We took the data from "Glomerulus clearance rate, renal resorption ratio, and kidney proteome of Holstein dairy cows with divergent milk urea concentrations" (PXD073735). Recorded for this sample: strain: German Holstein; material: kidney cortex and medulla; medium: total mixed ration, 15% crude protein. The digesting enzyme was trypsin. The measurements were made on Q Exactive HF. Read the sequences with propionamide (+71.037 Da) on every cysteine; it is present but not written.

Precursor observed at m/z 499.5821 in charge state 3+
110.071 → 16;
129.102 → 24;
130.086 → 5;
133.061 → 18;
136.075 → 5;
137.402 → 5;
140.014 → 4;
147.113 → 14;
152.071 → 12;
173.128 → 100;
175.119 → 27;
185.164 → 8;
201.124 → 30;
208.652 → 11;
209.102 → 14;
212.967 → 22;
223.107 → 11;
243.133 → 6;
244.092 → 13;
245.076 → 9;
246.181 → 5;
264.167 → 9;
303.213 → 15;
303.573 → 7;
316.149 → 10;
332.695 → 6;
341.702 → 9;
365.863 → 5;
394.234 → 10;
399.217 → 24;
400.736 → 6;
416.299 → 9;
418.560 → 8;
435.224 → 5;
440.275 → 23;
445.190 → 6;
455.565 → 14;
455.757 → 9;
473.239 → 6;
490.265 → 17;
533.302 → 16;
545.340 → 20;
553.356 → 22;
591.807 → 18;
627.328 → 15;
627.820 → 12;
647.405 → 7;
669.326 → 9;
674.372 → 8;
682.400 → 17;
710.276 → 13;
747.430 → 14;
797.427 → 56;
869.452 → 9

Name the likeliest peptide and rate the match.
DQAHEELEELKR
Confidence in the match: 0.99

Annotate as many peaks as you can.
mz,ion
175.12,y1
545.34,y4
591.81,y9++
110.07,immonium H
303.21,y2
627.33,y10++
244.09,b2
710.28,b6
208.65,y3++
394.23,y6++
416.30,y3
264.17,y4-H2O++

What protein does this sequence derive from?
Golgin B1 (GOLGB1, A0AAA9SMB5), residues 2758 to 2769.

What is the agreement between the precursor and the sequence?
theoretical_mz=499.5828; error=-1.5 ppm.

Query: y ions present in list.
y1, y2, y3, y4, y6, y9 and y10.

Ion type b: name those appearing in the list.
b2 and b6.